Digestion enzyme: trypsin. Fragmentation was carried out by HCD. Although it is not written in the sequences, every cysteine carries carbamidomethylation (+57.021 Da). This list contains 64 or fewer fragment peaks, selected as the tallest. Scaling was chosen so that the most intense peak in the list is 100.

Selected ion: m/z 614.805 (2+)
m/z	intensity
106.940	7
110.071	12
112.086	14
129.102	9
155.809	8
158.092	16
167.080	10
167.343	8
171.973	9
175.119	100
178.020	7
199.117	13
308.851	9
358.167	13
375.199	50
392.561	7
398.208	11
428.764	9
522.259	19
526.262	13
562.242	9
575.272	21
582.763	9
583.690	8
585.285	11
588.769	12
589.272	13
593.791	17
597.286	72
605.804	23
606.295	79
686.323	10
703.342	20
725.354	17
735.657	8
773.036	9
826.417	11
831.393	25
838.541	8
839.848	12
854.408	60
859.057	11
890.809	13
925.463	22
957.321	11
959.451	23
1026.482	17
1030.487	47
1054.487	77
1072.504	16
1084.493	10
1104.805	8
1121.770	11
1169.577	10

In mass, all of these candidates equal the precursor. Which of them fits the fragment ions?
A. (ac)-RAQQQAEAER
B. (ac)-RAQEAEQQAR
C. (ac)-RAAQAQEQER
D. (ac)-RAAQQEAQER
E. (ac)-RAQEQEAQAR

A
The b and y ions that match come to 11 for A, 7 for B, 6 for C, 6 for D and 7 for E.

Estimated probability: 99%
Fragment ions:
- 175.119: y1
- 606.295: precursor-NH3++
- 1054.487: b9
- 854.408: b7
- 375.199: y3
- 1030.487: y9
- 831.393: y7
- 959.451: y8
- 605.804: precursor-H2O++
- 575.272: y5
- 703.342: y6
- 158.092: y1-NH3
- 112.086: imm. R-NH3
- 199.117: b1
- 358.167: y3-NH3
- 826.417: a7
- 398.208: b3